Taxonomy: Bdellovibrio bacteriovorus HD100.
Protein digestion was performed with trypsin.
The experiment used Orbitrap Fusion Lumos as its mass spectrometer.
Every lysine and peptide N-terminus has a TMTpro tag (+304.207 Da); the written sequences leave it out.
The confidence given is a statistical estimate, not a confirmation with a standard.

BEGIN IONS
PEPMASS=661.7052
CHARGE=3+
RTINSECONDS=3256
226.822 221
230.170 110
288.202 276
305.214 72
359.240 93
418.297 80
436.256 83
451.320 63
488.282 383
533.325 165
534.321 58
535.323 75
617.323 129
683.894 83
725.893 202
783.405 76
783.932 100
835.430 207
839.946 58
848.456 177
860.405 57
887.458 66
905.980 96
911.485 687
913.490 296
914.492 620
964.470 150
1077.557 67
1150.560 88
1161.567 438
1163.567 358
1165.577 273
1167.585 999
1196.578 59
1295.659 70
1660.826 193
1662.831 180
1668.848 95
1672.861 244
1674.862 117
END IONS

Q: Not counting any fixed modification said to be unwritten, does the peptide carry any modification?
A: No.

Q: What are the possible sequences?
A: LDSAKNEAEEIR (confidence 98%)

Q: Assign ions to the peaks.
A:
mz,ion
288.202,y2
305.214,intact tag
418.297,b1
533.325,b2
617.323,y5
683.894,b7 2+
725.893,y10 2+
783.405,y11 2+
783.932,b9 2+
839.946,b10-NH3 2+
848.456,b10 2+
860.405,y7
Probable second peptide in the scan: MVNADELAR, charge 2, m/z 661.86; its peaks: y3 359.240, y4 488.282, b2 535.323, b5 835.430, y8 887.458, b6 964.470, b7 1077.557